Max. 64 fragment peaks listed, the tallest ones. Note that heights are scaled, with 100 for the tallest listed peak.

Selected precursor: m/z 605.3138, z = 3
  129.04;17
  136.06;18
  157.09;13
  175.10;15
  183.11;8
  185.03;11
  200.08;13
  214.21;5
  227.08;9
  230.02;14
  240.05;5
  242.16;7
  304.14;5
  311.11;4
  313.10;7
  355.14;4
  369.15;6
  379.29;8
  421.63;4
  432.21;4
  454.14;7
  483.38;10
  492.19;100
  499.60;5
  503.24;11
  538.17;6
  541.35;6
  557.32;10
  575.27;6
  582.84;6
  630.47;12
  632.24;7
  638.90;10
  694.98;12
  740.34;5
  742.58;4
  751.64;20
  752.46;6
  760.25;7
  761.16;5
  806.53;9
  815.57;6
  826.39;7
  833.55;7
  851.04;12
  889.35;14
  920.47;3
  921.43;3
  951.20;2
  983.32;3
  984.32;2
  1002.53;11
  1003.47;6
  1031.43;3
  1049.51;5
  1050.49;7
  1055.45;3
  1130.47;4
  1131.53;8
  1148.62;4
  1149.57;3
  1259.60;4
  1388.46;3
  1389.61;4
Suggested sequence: IAQLEEQLEQEAKER 99%
Modifications: none | Elemental formula: C76H128N22O29 | Calculated mass: 1812.9218 Da | Bonds covered: 14 of 14 | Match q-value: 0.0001 | Observed mass: 1812.920 Da | Stretches of unproven order: none
Fragment ions:
175.10,y1 +R
304.14,y2 +E
432.21,y3 +K
503.24,y4 +A
632.24,y5 +E
760.25,y6 +Q
889.35,y7 +E
1002.53,y8 +L
1130.47,y9 +Q
1259.60,y10 +E
630.47,y10(2+)
1388.46,y11 +E
694.98,y11(2+)
751.64,y12(2+) +L
815.57,y13(2+) +Q
851.04,y14(2+) +A
185.03,b2 +IA
313.10,b3 +Q
806.53,y13-18(2+)
454.14,b8-18(2+)
582.84,b10-18(2+)
157.09,a2 or y1-18
1003.47,y8 M+1

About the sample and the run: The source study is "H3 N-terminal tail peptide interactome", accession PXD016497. The specimen is from Xenopus laevis. Recorded for this sample: material: egg extract; extract: biotinylated H3.3 N-terminal tail peptide pull-down, streptavidin beads. Protein digestion was performed with trypsin. Setup: Orbitrap Fusion, HCD. Fragment masses are of low resolution, good to about 0.5 m/z.